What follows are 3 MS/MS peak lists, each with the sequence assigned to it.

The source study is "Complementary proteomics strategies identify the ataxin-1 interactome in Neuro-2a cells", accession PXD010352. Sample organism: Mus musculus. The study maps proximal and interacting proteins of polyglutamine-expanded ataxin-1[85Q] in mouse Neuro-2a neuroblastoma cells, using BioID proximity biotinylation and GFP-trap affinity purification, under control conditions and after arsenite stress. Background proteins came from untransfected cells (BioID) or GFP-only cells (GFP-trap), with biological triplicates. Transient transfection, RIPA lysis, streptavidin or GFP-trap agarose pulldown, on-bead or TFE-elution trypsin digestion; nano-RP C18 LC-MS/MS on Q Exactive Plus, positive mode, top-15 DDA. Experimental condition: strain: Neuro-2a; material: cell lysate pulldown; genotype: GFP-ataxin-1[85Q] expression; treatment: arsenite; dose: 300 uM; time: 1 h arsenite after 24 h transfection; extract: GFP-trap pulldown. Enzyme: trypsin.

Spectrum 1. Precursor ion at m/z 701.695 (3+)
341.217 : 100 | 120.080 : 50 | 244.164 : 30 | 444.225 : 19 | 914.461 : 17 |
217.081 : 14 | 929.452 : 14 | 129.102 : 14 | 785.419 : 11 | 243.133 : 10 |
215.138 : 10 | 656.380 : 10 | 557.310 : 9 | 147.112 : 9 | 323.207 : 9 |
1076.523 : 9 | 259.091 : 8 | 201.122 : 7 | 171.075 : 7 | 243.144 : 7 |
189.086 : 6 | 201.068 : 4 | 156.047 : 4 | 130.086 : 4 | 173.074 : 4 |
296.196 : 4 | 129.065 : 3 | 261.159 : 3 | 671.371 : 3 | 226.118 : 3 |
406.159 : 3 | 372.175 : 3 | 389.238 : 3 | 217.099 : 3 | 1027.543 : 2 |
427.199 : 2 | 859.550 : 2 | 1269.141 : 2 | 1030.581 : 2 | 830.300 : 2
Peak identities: [(147.112, "y1 +K"), (244.164, "y2 +P"), (341.217, "y3 +P"), (444.225, "y4 +C"), (557.310, "y5 +L"), (656.380, "y6 +V"), (785.419, "y7 +E"), (914.461, "y8 +E"), (1027.543, "y9 +L"), (217.081, "b2 +TD"), (671.371, "b6"), (929.452, "b8 +EE"), (1076.523, "b9 +F"), (129.102, "y1-18"), (130.086, "y1-17"), (323.207, "y3-18"), (427.199, "y4-17"), (189.086, "a2"), (173.074, "int(CP-28)"), (201.068, "int(CP)"), (215.138, "int(IE-28)"), (217.099, "int(LC)"), (243.133, "int(IE)"), (243.144, "int(NK)"), (259.091, "int(EE)"), (261.159, "int(FL)"), (372.175, "int(IEE)"), (406.159, "int(EEF)"), (120.080, "imm F")]
Likeliest peptide: TDVNKIEEFLEEVLCPPK (prob. 0.99)

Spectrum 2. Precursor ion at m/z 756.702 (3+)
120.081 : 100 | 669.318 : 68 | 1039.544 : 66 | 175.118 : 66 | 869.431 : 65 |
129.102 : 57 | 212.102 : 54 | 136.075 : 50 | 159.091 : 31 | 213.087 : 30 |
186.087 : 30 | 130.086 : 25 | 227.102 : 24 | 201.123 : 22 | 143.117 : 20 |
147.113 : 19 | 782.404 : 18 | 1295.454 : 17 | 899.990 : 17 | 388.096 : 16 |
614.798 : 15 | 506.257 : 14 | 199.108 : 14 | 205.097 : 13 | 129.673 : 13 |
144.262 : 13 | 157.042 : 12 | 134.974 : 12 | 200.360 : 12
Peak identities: [(175.118, "y1 +R"), (506.257, "y4 +TTE"), (669.318, "y5 +Y"), (782.404, "y6 +L"), (869.431, "y7 +S"), (1039.544, "y9 +GL"), (186.087, "b2 +AN"), (201.123, "int(LS)"), (205.097, "int(FG)"), (212.102, "int(NP)"), (213.087, "int(PD)"), (120.081, "imm F"), (136.075, "imm Y")]
Likeliest peptide: ANPDPNTCLGVFGLSLYTTER (prob. 0.90)

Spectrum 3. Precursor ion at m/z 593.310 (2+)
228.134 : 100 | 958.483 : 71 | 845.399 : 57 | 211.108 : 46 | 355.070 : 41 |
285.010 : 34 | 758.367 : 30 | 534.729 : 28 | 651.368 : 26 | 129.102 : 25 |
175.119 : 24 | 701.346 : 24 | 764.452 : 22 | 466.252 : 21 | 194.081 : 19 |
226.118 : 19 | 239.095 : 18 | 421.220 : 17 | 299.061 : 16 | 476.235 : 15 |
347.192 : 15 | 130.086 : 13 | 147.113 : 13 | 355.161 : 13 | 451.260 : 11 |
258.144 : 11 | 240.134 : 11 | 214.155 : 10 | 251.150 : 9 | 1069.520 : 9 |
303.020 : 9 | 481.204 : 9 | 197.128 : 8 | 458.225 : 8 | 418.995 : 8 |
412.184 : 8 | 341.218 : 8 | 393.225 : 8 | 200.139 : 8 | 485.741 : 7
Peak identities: [(147.113, "y1 +K"), (347.192, "y3 +AE"), (476.235, "y4 +E"), (701.346, "y6 +PQ"), (758.367, "y7 +G"), (845.399, "y8 +S"), (958.483, "y9 +L"), (228.134, "b2 +VQ"), (341.218, "b3 +L"), (129.102, "y1-18"), (130.086, "y1-17"), (258.144, "y2-18"), (458.225, "y4-18"), (1069.520, "y10-17"), (211.108, "b2-17"), (200.139, "a2"), (226.118, "int(PQ)"), (355.161, "int(PQE)"), (412.184, "int(GPQE)")]
Likeliest peptide: VQLSGPQEAEK (prob. 0.99)